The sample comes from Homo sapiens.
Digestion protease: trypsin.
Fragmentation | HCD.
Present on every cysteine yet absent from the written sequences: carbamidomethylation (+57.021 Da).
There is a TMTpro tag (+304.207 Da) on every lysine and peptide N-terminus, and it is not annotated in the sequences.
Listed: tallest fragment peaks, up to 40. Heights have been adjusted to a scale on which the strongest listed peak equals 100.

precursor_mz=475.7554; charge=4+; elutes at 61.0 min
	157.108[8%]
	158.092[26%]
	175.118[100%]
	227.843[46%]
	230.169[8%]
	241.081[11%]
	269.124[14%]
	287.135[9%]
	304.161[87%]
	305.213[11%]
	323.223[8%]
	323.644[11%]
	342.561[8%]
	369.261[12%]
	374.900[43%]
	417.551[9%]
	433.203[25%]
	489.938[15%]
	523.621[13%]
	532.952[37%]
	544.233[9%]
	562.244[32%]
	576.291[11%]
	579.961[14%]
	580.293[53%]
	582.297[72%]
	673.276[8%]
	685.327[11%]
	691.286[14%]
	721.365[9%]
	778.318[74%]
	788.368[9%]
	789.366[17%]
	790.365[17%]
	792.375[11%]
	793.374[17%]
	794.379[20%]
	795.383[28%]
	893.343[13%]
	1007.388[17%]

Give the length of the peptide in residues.
Length: 10 residues.

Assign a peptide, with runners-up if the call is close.
KRNDSEEEER (confident, 99%)

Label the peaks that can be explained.
157.108 y1-H2O, 158.092 y1-NH3, 175.118 y1, 287.135 y2-NH3, 304.161 y2, 305.213 cleaved tag, 369.261 b1²⁺, 374.900 b4³⁺, 433.203 y3, 489.938 b7³⁺, 532.952 b8³⁺, 544.233 y4-H2O, 562.244 y4, 673.276 y5-H2O, 691.286 y5, 778.318 y6, 893.343 y7, 1007.388 y8

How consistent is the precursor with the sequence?
From the calculated m/z, 475.7559, an error of -1.0 ppm follows.